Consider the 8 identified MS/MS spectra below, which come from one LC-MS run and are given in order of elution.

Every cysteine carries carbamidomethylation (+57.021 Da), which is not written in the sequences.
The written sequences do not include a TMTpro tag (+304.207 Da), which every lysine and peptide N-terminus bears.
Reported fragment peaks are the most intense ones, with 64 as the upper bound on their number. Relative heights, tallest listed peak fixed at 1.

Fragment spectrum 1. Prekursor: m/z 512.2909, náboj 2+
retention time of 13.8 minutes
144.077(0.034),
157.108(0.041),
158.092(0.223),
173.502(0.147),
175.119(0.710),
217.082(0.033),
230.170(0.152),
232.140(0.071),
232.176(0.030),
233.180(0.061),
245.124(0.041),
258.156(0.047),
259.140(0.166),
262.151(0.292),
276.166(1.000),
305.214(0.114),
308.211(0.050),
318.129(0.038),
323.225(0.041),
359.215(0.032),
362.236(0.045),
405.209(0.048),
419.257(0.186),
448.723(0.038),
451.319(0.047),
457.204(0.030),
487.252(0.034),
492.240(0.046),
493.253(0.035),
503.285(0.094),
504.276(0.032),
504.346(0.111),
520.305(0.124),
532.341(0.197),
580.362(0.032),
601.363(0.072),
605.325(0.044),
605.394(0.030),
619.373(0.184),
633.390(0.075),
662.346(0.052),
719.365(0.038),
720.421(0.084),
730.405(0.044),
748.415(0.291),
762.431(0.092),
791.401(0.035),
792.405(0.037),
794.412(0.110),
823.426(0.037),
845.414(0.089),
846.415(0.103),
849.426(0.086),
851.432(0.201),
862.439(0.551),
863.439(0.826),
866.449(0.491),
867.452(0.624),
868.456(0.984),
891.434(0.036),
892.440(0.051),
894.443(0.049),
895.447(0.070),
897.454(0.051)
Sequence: GGISETR
P(correct): 99%
Runners-up: nothing close
Peak assignments: 175.119: y1 +R | 276.166: y2 +T | 405.209: y3 +E | 492.240: y4 +S | 605.325: y5 +I | 662.346: y6 +G | 362.236: b1 +G | 419.257: b2 +G | 532.341: b3 +I | 619.373: b4 +S | 748.415: b5 +E | 157.108: y1-H2O | 158.092: y1-NH3 | 258.156: y2-H2O | 259.140: y2-NH3 | 601.363: b4-H2O | 730.405: b5-H2O | 504.346: a3 | 720.421: a5 | 503.285: prec-H2O²⁺ | 318.129: int(SET) | 305.214: cleaved tag

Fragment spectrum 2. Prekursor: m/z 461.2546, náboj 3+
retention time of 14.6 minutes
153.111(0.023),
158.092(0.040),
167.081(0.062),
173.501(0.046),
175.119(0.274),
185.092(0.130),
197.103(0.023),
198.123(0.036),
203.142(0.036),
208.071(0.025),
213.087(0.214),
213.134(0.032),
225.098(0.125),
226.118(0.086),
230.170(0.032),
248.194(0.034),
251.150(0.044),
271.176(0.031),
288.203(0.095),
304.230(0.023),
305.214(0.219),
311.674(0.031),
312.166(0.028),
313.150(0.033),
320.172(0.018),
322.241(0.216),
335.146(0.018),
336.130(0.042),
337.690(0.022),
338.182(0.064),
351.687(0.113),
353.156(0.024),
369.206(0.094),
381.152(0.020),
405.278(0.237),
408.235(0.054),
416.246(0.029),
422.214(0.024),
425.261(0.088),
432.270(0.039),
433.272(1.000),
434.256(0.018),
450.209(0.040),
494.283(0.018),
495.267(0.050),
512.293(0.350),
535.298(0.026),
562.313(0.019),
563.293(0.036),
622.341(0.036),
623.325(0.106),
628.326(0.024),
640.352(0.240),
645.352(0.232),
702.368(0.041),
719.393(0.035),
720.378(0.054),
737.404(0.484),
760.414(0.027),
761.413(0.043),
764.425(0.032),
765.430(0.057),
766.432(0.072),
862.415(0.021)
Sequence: QPDPQSHLR
P(correct): 99%
Runners-up: nothing close
Peak assignments: 175.119: y1 +R | 288.203: y2 +L | 425.261: y3 +H | 213.134: y3²⁺ | 512.293: y4 +S | 640.352: y5 +Q | 737.404: y6 +P | 369.206: y6²⁺ | 433.272: b1 +Q | 645.352: b3 +PD | 158.092: y1-NH3 | 271.176: y2-NH3 | 408.235: y3-NH3 | 494.283: y4-H2O | 495.267: y4-NH3 | 622.341: y5-H2O | 623.325: y5-NH3 | 311.674: y5-H2O²⁺ | 312.166: y5-NH3²⁺ | 719.393: y6-H2O | 720.378: y6-NH3 | 628.326: b3-NH3 | 405.278: a1 | 185.092: int(PD-CO) | 197.103: int(SH-CO) | 198.123: int(PQ-CO) | 213.087: int(PD) | 225.098: int(SH) | 226.118: int(PQ) | 251.150: int(HL) | 313.150: int(PQS) | 320.172: int(SHL-H2O) | 335.146: int(QSH-H2O) | 338.182: int(SHL) | 353.156: int(QSH) | 450.209: int(PQSH) | 563.293: int(PQSHL) | 305.214: cleaved tag

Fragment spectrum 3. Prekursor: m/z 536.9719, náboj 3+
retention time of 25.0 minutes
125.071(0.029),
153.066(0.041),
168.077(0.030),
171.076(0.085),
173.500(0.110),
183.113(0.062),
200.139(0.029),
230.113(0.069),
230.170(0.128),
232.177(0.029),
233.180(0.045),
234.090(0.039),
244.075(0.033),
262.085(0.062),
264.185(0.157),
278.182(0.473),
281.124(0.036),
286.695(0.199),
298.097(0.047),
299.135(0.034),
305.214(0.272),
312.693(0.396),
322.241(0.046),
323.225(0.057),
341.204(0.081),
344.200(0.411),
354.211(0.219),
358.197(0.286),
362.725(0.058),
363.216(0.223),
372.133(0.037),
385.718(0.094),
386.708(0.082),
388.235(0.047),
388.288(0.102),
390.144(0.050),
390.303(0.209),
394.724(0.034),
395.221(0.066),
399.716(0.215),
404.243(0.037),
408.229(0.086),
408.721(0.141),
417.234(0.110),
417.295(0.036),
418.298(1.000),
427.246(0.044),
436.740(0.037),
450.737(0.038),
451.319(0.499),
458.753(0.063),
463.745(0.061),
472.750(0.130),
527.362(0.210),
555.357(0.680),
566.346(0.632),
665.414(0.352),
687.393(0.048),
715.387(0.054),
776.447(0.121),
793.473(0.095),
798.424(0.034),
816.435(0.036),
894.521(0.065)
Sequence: LHCTQVDK
P(correct): 99%
Runners-up: nothing close
Peak assignments: 451.319: y1 +K | 566.346: y2 +D | 665.414: y3 +V | 793.473: y4 +Q | 894.521: y5 +T | 418.298: b1 +L | 555.357: b2 +H | 278.182: b2²⁺ | 715.387: b3 +C | 358.197: b3²⁺ | 816.435: b4 +T | 408.721: b4²⁺ | 472.750: b5²⁺ +Q | 776.447: y4-NH3 | 388.235: y4-H2O²⁺ | 798.424: b4-H2O | 399.716: b4-H2O²⁺ | 463.745: b5-H2O²⁺ | 390.303: a1 | 527.362: a2 | 687.393: a3 | 230.113: int(TQ) | 234.090: int(CT-CO) | 244.075: int(CT-H2O) | 262.085: int(CT) | 298.097: int(HC) | 372.133: int(CTQ-H2O) | 390.144: int(CTQ) | 305.214: cleaved tag

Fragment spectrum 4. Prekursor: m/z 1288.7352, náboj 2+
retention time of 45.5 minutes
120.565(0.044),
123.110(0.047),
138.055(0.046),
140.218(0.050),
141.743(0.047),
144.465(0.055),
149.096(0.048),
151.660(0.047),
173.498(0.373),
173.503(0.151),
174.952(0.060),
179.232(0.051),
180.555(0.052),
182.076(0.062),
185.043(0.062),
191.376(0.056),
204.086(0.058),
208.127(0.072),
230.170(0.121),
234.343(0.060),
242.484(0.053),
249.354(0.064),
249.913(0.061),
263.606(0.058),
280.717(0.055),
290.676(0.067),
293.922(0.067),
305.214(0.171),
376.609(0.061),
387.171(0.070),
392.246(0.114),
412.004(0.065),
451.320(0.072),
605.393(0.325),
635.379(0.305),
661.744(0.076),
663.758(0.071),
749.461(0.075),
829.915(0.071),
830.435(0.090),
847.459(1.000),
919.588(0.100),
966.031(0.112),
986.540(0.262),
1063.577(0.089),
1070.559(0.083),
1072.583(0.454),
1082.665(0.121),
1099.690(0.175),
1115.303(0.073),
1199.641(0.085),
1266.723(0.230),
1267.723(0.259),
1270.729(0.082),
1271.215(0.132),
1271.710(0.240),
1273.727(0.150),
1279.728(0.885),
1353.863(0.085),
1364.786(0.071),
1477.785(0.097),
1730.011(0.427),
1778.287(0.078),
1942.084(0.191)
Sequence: SSRPDTLLSSEQPLRPGK
P(correct): 90%
Runners-up: nothing close
Peak assignments: 451.320: y1 +K | 605.393: y3 +PG | 1099.690: y7 | 1730.011: y13 | 1942.084: y15 +PD | 392.246: b1 +S | 635.379: b3 +SR | 847.459: b5 +PD | 1477.785: b11 | 986.540: b15²⁺ | 1063.577: b17²⁺ +PG | 1082.665: y7-NH3 | 830.435: b5-NH3 | 1279.728: prec-H2O²⁺ | 305.214: cleaved tag

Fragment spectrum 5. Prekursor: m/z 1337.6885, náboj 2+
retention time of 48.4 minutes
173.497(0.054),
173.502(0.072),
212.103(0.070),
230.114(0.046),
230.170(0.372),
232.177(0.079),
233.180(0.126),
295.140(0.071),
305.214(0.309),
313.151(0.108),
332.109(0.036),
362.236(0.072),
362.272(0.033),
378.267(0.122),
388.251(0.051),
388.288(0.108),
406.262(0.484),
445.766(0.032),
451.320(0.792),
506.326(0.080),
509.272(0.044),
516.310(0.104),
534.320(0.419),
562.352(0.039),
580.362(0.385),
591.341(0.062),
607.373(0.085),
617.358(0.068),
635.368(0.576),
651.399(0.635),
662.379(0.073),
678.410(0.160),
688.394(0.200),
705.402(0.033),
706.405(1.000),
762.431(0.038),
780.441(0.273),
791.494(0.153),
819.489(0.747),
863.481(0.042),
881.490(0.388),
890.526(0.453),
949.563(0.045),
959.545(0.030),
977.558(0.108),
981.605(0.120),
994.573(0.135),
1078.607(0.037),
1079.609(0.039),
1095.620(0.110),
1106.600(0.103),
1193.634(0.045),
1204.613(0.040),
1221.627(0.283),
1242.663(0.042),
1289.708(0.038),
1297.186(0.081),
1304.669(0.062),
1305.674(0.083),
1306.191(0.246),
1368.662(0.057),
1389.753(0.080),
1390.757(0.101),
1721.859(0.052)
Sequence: TQTAIASEDM[Oxidation]PNTLTEAEK
P(correct): 99%
Runners-up: nothing close
Peak assignments: 451.320: y1 +K | 580.362: y2 +E | 651.399: y3 +A | 780.441: y4 +E | 881.490: y5 +T | 994.573: y6 +L | 1095.620: y7 +T | 406.262: b1 +T | 534.320: b2 +Q | 635.368: b3 +T | 706.405: b4 +A | 819.489: b5 +I | 890.526: b6 +A | 977.558: b7 +S | 1106.600: b8 +E | 1221.627: b9 +D | 1368.662: b10 +M[Oxidation] | 562.352: y2-H2O | 762.431: y4-H2O | 863.481: y5-H2O | 1389.753: y10-CH4SO | 516.310: b2-H2O | 617.358: b3-H2O | 688.394: b4-H2O | 959.545: b7-H2O | 1304.669: b10-CH4SO | 378.267: a1 | 506.326: a2 | 607.373: a3 | 678.410: a4 | 791.494: a5 | 949.563: a7 | 1078.607: a8 | 1193.634: a9 | 212.103: int(PN) | 230.114: int(QT) | 295.140: int(PNT-H2O) | 313.151: int(PNT) | 332.109: int(SED) | 305.214: cleaved tag | 1079.609: a8 isotope | 1305.674: b10-CH4SO isotope | 1390.757: y10-CH4SO isotope

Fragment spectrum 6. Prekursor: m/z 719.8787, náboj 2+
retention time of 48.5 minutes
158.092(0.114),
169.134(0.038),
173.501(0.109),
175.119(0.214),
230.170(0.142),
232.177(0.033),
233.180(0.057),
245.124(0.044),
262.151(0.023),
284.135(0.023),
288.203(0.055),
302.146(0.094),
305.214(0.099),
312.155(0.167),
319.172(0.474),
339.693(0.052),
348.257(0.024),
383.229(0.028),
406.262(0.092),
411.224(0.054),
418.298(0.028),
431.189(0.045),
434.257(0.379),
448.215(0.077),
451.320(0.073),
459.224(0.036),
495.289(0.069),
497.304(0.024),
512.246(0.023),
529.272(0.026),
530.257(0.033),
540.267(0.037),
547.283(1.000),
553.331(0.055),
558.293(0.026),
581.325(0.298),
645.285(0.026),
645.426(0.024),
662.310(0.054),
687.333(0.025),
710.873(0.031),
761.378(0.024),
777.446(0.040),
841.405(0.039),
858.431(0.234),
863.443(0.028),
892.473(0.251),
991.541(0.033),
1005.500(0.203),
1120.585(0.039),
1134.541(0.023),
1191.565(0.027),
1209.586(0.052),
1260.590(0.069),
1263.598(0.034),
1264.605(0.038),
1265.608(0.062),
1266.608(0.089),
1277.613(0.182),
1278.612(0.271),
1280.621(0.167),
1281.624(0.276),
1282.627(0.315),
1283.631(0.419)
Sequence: EFPVDVEGSR
P(correct): 99%
Runners-up: nothing close
Peak assignments: 175.119: y1 +R | 262.151: y2 +S | 319.172: y3 +G | 448.215: y4 +E | 547.283: y5 +V | 662.310: y6 +D | 761.378: y7 +V | 858.431: y8 +P | 1005.500: y9 +F | 434.257: b1 +E | 581.325: b2 +F | 777.446: b4 +PV | 892.473: b5 +D | 991.541: b6 +V | 1120.585: b7 +E | 158.092: y1-NH3 | 245.124: y2-NH3 | 302.146: y3-NH3 | 431.189: y4-NH3 | 529.272: y5-H2O | 530.257: y5-NH3 | 645.285: y6-NH3 | 841.405: y8-NH3 | 406.262: a1 | 553.331: a2 | 710.873: prec-H2O²⁺ | 312.155: int(PVD) | 411.224: int(PVDV) | 459.224: int(FPVD) | 540.267: int(PVDVE) | 305.214: cleaved tag

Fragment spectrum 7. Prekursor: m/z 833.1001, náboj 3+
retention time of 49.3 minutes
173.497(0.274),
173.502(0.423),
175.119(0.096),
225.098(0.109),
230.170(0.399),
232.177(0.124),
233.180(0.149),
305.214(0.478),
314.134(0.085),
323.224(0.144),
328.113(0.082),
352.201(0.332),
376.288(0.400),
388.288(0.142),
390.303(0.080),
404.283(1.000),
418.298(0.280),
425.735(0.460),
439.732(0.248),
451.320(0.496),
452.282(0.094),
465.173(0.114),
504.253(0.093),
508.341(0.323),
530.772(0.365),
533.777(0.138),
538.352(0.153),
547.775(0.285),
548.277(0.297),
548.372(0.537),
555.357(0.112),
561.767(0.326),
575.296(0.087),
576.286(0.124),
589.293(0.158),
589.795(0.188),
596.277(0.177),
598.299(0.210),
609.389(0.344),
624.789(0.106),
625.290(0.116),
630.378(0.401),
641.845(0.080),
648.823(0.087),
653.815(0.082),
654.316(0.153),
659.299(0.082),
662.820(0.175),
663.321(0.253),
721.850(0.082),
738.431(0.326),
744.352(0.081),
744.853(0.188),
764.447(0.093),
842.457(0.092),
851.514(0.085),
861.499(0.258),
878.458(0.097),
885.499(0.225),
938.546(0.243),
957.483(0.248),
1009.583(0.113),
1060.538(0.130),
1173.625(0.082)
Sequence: IHFDQDLHTNSPSYSK
P(correct): 90%
Runners-up: nothing close
Peak assignments: 451.320: y1 +K | 538.352: y2 +S | 885.499: y5 +PSY | 418.298: b1 +I | 555.357: b2 +H | 1060.538: b6 | 530.772: b6²⁺ | 1173.625: b7 +L | 390.303: a1 | 305.214: cleaved tag

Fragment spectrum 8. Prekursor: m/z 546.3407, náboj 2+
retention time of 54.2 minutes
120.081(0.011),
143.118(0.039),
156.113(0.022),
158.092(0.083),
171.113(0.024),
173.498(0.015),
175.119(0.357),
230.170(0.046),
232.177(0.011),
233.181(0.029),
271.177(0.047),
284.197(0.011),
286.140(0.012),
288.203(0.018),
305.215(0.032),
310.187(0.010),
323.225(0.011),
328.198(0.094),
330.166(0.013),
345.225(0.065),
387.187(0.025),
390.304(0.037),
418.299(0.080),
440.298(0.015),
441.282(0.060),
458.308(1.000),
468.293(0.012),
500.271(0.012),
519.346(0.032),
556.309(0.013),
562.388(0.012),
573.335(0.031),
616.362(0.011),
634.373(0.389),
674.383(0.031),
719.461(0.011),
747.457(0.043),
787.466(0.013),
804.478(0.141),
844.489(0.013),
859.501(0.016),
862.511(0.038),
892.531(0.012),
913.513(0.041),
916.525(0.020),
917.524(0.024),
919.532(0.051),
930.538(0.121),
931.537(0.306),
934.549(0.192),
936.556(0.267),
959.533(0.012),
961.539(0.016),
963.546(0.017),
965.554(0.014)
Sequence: LTDIGIR
P(correct): 85%
Runners-up: ITDIGIR [10%]
The sequence fits with Ile and with Leu.
Peak assignments (first sequence): 175.119: y1 +R | 288.203: y2 +I | 345.225: y3 +G | 458.308: y4 +I | 573.335: y5 +D | 674.383: y6 +T | 418.299: b1 +L | 519.346: b2 +T | 634.373: b3 +D | 747.457: b4 +I | 804.478: b5 +G | 158.092: y1-NH3 | 271.177: y2-NH3 | 328.198: y3-NH3 | 440.298: y4-H2O | 441.282: y4-NH3 | 556.309: y5-NH3 | 616.362: b3-H2O | 390.304: a1 | 719.461: a4 | 143.118: int(IG-CO) | 171.113: int(IG) | 284.197: int(IGI) | 286.140: int(DIG) | 330.166: int(TDI) | 387.187: int(TDIG) | 305.215: cleaved tag

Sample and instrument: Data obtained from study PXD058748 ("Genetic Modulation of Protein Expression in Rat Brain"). This one is from Rattus norvegicus. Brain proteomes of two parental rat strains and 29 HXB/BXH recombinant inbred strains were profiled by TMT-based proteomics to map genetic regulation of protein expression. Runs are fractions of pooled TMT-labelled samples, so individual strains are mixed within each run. Sample details: material: whole brain. Digestion was done with trypsin. The instrument was Orbitrap Fusion, and the fragmentation method was HCD.